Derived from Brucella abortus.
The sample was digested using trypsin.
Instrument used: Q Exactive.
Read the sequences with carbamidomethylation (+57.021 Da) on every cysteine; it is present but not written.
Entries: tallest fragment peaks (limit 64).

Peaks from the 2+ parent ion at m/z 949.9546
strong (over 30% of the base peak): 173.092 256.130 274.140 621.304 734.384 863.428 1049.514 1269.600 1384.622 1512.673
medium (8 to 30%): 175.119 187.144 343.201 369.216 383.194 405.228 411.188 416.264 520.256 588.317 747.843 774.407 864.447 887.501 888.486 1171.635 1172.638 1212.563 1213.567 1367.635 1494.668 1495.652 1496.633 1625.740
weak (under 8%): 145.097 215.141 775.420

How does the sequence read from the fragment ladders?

Neutral mass 1897.895 Da (precursor m/z 949.9546, 2+).

Here is the y series, read from the C-terminus and starting from water plus a proton (19.018):
y1 175.119: +156.101 = R
y3 405.228: +230.109 = a gap (could be E + T, or M + V, in either order)
y4 520.256: +115.028 = D
y5 621.304: +101.048 = T
y6 734.384: +113.080 = L/I
y7 863.428: +129.044 = E
y8 1049.514: +186.086 = W
y9 1212.563: +163.049 = Y
y10 1269.600: +57.037 = G
y11 1384.622: +115.022 = D
y12 1512.673: +128.051 = Q
y13 1625.740: +113.067 = L/I
From the last y ion up to MH+: 273.16 = a gap of unknown composition

b series (read from the N-terminus; start 1.007, a proton):
b2 173.092: +172.085 = a gap (could be A + T, in either order)
b3 274.140: +101.048 = T
b(n) 1494.668: +1220.528 = a gap of unknown composition
Step from the last b ion to MH+ less water: 386.22 = a gap of unknown composition

Sequence with mass gaps: {172.085}TLQDGYWELTD{230.109}R. L = Leu or Ile.

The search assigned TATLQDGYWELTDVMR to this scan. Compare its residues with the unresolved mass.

172.085: TA, 172.085 by calculation
230.109: VM, 230.109 by calculation
Total: 1897.888 Da calculated, 1897.895 Da from the precursor.

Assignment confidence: 0.99
Explained peaks: 1049.514: y8 | 1384.622: y11 | 1269.600: y10 | 1512.673: y12 | 256.130: b3-H2O | 863.428: y7 | 274.140: b3 | 173.092: b2 | 734.384: y6 | 621.304: y5 | 405.228: y3 | 1495.652: y12-NH3 | 175.119: y1 | 187.144: int. TL-CO | 369.216: b4-H2O | 747.843: y12-H2O²⁺ | 520.256: y4 | 343.201: int. TLQ | 1213.567: y9 isotope | 1212.563: y9 | 1625.740: y13 | 1494.668: b13 | 215.141: int. TL | 145.097: a2